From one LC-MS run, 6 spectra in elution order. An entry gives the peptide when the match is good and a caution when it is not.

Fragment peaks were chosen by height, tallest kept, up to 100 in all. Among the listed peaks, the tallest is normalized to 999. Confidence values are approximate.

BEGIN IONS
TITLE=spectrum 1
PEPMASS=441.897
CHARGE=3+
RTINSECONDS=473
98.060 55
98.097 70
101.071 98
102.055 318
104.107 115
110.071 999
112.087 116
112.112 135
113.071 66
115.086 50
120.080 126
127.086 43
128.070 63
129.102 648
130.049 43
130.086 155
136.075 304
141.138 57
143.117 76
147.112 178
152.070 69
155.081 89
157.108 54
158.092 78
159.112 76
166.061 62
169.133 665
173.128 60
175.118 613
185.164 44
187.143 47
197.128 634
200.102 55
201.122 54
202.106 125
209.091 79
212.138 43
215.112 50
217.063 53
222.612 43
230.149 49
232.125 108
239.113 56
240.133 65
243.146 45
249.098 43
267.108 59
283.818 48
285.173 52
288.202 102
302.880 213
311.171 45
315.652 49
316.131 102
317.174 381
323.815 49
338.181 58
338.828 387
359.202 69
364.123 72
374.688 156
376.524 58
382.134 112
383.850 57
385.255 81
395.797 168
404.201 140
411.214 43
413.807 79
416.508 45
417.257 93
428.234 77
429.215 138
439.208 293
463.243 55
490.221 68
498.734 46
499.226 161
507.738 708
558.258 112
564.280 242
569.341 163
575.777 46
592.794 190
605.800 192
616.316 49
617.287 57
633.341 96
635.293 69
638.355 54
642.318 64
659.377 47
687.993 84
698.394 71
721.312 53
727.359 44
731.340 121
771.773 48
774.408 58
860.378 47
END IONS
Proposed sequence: [Delta:H(2)C(2)]-LGIHEDSTNRR (0.85)
Theoretical neutral mass: 1322.6691 Da
Bond coverage: 7 of 10
From protein: Heat shock protein HSP 90-beta (Hsp90ab1, P11499)
Protein positions: 439-449
Species: Mus musculus
Precursor neutral mass: 1322.669 Da
Order not shown by the fragments: S7-R10
Assignments: 102.055 [Imm-E], 110.071 [Imm-H], 112.087 [Imm-R-NH3], 112.112 [a1], 157.108 [y1-H2O], 158.092 [y1-NH3], 169.133 [a2], 175.118 [y1], 197.128 [b2], 239.113 [HE-CO internal], 249.098 [HE-H2O internal], 267.108 [HE internal], 317.174 [y5++], 338.828 [y8+++], 364.123 [HED-H2O internal], 374.688 [y6++], 376.524 [y9+++], 382.134 [HED internal], 428.234 [y3-NH3], 439.208 [y7++], 498.734 [y8-H2O++], 499.226 [y8-NH3++], 507.738 [y8++], 564.280 [y9++], 592.794 [y10++], 616.316 [y5-NH3], 633.341 [y5], 731.340 [y6-NH3], 860.378 [y7-NH3]

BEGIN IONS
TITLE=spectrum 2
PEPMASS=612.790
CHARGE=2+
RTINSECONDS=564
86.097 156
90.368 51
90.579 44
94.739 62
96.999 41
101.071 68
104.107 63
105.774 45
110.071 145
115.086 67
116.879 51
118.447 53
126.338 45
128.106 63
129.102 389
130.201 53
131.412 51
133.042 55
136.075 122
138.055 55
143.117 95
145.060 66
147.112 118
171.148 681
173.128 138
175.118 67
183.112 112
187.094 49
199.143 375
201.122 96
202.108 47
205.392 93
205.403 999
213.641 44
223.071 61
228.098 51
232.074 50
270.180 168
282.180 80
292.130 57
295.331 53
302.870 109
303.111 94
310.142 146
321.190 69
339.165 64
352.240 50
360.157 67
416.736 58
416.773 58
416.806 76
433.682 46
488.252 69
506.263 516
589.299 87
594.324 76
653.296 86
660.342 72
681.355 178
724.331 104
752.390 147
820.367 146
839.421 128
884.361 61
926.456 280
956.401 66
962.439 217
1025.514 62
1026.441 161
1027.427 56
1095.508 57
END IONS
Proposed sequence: VVAAC[Carbamidomethyl]AM[Oxidation]PVM[Dioxidation]K (0.90)
Theoretical neutral mass: 1223.5712 Da
Bond coverage: 8 of 10
From protein: NADH-ubiquinone oxidoreductase 75 kDa subunit, mitochondrial (Ndufs1, Q91VD9)
Protein positions: 88-98
Species: Mus musculus
Precursor neutral mass: 1223.565 Da
Order not shown by the fragments: P8-V9
Assignments: 129.102 [y1-H2O], 133.042 [Imm-C(cam)], 147.112 [y1], 171.148 [a2], 199.143 [b2], 270.180 [b3], 292.130 [y2-H2O], 303.111 [AAC[Carbamidomethyl] internal], 310.142 [y2], 360.157 [PVM[Dioxidation] internal], 488.252 [y4-H2O], 506.263 [y4], 589.299 [y5-CH4SO], 653.296 [y5], 724.331 [y6], 820.367 [y7-CH4SO], 884.361 [y7], 962.439 [y9-CH4SO], 1026.441 [y9]

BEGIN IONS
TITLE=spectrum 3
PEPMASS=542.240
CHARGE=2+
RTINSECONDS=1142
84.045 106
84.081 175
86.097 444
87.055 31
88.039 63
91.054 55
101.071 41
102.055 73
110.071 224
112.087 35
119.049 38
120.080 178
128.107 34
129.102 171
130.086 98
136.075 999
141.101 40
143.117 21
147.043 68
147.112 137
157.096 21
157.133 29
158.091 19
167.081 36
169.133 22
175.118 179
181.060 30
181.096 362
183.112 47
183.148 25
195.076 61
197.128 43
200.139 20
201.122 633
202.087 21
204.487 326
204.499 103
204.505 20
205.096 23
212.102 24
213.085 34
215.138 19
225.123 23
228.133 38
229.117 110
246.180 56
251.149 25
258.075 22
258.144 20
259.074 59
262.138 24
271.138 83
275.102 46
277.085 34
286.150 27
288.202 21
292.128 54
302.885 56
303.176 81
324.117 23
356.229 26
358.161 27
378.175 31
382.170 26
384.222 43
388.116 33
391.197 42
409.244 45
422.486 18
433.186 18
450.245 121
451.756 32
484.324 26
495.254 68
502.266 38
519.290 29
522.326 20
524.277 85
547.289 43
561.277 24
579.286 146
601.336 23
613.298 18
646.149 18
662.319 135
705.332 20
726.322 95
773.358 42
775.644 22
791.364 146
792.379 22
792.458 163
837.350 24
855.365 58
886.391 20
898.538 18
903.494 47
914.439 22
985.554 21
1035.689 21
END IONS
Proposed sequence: DLEM[Oxidation]Q[Deamidated]FQR (0.90)
Theoretical neutral mass: 1082.4703 Da
Bond coverage: 6 of 7
From protein: Carnitine O-palmitoyltransferase 1, muscle isoform (Cpt1b, Q924X2)
Protein positions: 359-366
Species: Mus musculus
Precursor neutral mass: 1082.465 Da
Order not shown by the fragments: D1-L2
Assignments: 84.045 [Imm-E-H2O], 86.097 [Imm-L/I], 88.039 [a1], 101.071 [Imm-Q], 102.055 [Imm-E], 112.087 [Imm-R-NH3], 120.080 [Imm-F], 158.091 [y1-NH3], 175.118 [y1], 201.122 [a2], 229.117 [b2], 286.150 [y2-NH3], 303.176 [y2], 358.161 [b3], 450.245 [y3], 561.277 [y4-H2O], 579.286 [y4], 662.319 [y5-CH4SO], 726.322 [y5], 791.364 [y6-CH4SO], 837.350 [y6-H2O], 855.365 [y6]

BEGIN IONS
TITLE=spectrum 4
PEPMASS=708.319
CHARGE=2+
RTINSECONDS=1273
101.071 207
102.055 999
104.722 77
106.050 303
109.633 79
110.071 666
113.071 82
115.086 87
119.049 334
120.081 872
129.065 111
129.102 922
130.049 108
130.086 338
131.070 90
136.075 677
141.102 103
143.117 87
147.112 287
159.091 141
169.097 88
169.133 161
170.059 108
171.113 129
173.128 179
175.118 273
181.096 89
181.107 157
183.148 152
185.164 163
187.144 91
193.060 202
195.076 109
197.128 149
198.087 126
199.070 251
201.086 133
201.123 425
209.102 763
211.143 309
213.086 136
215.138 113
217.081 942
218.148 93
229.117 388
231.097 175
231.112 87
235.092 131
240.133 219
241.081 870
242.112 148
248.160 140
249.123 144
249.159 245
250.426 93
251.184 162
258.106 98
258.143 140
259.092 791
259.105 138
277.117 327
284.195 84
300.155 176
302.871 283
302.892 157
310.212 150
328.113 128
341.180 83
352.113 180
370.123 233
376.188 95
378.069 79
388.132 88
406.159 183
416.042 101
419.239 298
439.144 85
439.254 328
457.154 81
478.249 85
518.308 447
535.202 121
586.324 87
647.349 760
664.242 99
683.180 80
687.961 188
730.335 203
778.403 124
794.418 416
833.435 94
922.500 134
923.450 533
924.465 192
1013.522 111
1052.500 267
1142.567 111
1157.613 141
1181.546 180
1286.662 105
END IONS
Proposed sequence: HAPLVEFEEEES (0.99)
Theoretical neutral mass: 1414.6252 Da
Bond coverage: 9 of 11
From protein: Methylcrotonoyl-CoA carboxylase subunit alpha, mitochondrial (Mccc1, Q99MR8)
Protein positions: 704-715
Species: Mus musculus
Precursor neutral mass: 1414.623 Da
Order not shown by the fragments: H1-A2, P3-L4
Assignments: 102.055 [Imm-E], 106.050 [y1], 110.071 [Imm-H], 120.081 [Imm-F], 181.107 [a2], 209.102 [b2], 217.081 [y2-H2O], 235.092 [y2], 310.212 [PLV internal], 370.123 [EEE-H2O internal], 376.188 [VEF internal], 388.132 [EEE internal], 406.159 [EFE internal], 419.239 [b4], 439.254 [PLVE internal], 518.308 [b5], 535.202 [EFEE internal], 586.324 [PLVEF internal], 647.349 [b6], 794.418 [b7], 923.450 [b8], 1052.500 [b9], 1181.546 [b10]

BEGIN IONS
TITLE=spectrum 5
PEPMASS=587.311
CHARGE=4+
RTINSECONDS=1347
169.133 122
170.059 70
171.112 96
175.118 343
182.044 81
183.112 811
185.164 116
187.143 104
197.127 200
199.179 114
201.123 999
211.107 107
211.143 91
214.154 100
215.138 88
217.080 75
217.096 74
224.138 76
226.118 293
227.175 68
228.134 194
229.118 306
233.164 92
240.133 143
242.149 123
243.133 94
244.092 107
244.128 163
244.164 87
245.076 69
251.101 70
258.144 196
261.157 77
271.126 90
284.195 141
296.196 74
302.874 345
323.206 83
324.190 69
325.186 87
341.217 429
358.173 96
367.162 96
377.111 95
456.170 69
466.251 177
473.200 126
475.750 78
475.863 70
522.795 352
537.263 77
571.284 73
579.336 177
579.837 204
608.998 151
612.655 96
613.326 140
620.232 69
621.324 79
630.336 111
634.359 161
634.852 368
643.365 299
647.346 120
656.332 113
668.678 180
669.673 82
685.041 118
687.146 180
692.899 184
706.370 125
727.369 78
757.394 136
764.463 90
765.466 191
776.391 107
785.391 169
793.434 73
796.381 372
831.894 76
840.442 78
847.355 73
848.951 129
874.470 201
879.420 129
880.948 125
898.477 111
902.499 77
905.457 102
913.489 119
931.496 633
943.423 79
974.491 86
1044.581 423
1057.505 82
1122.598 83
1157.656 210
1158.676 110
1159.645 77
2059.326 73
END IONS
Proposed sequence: EVLDKNDM[Oxidation]VQLLGPRPFTEK at M+1 (0.99)
Theoretical neutral mass: 2344.2097 Da
Bond coverage: 11 of 19
From protein: Mitochondrial inner membrane m-AAA protease component AFG3L2 (Afg3l2, Q8JZQ2)
Protein positions: 733-752
Species: Mus musculus
Precursor neutral mass: 2345.215 Da (M+1 peak)
Order not shown by the fragments: E1-V2, N6-M8, P14-R15, P16-K20
Assignments: 201.123 [a2], 211.107 [b2-H2O], 229.118 [b2], 258.144 [y2-H2O], 284.195 [LLG internal], 324.190 [b3-H2O], 341.217 [VQL internal], 358.173 [DKN internal], 377.111 [NDM[Oxidation] internal], 466.251 [y8++], 473.200 [DKND internal], 522.795 [y9++], 579.336 [y10++], 579.837 [y10++ isotope], 621.324 [y5], 630.336 [y16+++], 634.359 [y11-H2O++], 634.852 [y11-NH3++], 643.365 [y11++], 668.678 [y17+++], 692.899 [y12++], 706.370 [y18+++], 727.369 [b13-H2O++], 776.391 [b14-NH3++], 796.381 [b7-H2O], 848.951 [y15-CH4SO++], 874.470 [y7], 880.948 [y15++], 913.489 [y8-H2O], 931.496 [y8], 943.423 [b8-H2O], 1044.581 [y9], 1157.656 [y10]

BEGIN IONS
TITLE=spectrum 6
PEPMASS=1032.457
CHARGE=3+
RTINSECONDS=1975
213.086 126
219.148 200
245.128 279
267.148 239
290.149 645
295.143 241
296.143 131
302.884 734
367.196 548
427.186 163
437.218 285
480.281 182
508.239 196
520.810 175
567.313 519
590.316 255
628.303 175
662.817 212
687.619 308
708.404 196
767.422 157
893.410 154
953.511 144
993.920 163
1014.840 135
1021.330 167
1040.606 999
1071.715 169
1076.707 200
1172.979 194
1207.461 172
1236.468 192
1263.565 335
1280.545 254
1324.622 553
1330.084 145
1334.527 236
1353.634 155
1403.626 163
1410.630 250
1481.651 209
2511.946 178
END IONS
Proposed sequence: AAFFVTLDEDSHC[Carbamidomethyl]YN[Deamidated]PDDETSLSLYGK (0.50) / AAFFVTLDEDSHC[Carbamidomethyl]YNPDDETSLSLYGK at M+1 (0.30)
The 1 Da shift has two readings: isotope or deamidation.
Precursor neutral mass: 3094.349 Da
Assignments (top candidate): 290.149 [b3], 367.196 [y3], 437.218 [b4], 480.281 [y4], 567.313 [y5], 662.817 [y12++], 767.422 [y7], 993.920 [y17++], 1280.545 [y22++], 1324.622 [y12], 1330.084 [y23++], 1403.626 [y24++]

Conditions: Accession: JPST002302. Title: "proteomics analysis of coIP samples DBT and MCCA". The sample material stems from Mus musculus. The sample: genotype: wild type; treatment: anti-MCCA antibody pull-down. enzyme=trypsin. The fragmentation method was HCD, and the measurements were made on Q Exactive.